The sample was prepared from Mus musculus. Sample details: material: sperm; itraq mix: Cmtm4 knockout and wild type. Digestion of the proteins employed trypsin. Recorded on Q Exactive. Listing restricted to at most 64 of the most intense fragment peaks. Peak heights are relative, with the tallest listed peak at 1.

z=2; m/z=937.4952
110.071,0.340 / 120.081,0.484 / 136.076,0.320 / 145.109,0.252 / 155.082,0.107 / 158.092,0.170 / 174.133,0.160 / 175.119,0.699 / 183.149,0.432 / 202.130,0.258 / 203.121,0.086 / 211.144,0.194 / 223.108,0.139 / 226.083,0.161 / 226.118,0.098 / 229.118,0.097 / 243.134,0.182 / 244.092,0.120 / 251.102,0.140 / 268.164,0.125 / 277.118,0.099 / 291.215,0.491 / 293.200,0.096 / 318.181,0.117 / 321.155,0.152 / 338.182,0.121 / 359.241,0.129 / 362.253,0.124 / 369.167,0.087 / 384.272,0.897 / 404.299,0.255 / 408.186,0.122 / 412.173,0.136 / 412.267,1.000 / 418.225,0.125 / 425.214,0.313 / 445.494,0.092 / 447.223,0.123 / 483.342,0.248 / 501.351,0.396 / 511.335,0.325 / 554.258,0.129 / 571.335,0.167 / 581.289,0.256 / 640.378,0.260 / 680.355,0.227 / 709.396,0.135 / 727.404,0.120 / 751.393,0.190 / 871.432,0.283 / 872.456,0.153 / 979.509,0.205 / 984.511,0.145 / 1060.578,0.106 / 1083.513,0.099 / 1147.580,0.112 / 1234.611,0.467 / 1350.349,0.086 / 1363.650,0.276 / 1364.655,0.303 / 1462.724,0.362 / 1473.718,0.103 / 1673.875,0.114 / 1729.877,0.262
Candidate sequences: {"[iTRAQ4plex]-GPIVESYIGFIESYR": "firm, 99%"}
Formula: C85[13C]3H132N19[15N]O25
Monoisotopic mass: 1872.9743 Da
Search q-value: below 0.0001
Measured neutral mass: 1872.976 Da
Residues whose order the peaks leave open: P2-I3, F10-I11
Marked peaks:
110.071,0.340 "unassigned" / 120.081,0.484 "imm(F)" / 136.076,0.320 "imm(Y)" / 145.109,0.252 "tag ion" / 155.082,0.107 "unassigned" / 158.092,0.170 "y1-17" / 174.133,0.160 "a1" / 175.119,0.699 "y1" / 183.149,0.432 "internal PI-28" / 202.130,0.258 "b1" / 203.121,0.086 "unassigned" / 211.144,0.194 "internal PI" / 223.108,0.139 "internal SY-28" / 226.083,0.161 "unassigned" / 226.118,0.098 "unassigned" / 229.118,0.097 "internal VE" / 243.134,0.182 "internal IE" / 244.092,0.120 "unassigned" / 251.102,0.140 "internal SY" / 268.164,0.125 "unassigned" / 277.118,0.099 "unassigned" / 291.215,0.491 "unassigned" / 293.200,0.096 "unassigned" / 318.181,0.117 "internal IGF" / 321.155,0.152 "y2-17" / 338.182,0.121 "y2" / 359.241,0.129 "unassigned" / 362.253,0.124 "unassigned" / 369.167,0.087 "unassigned" / 384.272,0.897 "a3" / 404.299,0.255 "unassigned" / 408.186,0.122 "y3-17" / 412.173,0.136 "unassigned" / 412.267,1.000 "b3" / 418.225,0.125 "unassigned" / 425.214,0.313 "y3" / 445.494,0.092 "unassigned" / 447.223,0.123 "internal GFIE" / 483.342,0.248 "a4" / 501.351,0.396 "unassigned" / 511.335,0.325 "b4" / 554.258,0.129 "y4" / 571.335,0.167 "unassigned" / 581.289,0.256 "unassigned" / 640.378,0.260 "b5" / 680.355,0.227 "unassigned" / 709.396,0.135 "b6-18" / 727.404,0.120 "b6" / 751.393,0.190 "unassigned" / 871.432,0.283 "y7" / 872.456,0.153 "b7-18" / 979.509,0.205 "unassigned" / 984.511,0.145 "y8" / 1060.578,0.106 "b9" / 1083.513,0.099 "unassigned" / 1147.580,0.112 "y9" / 1234.611,0.467 "y10" / 1350.349,0.086 "unassigned" / 1363.650,0.276 "y11" / 1364.655,0.303 "y11 13C" / 1462.724,0.362 "y12" / 1473.718,0.103 "unassigned" / 1673.875,0.114 "unassigned" / 1729.877,0.262 "unassigned"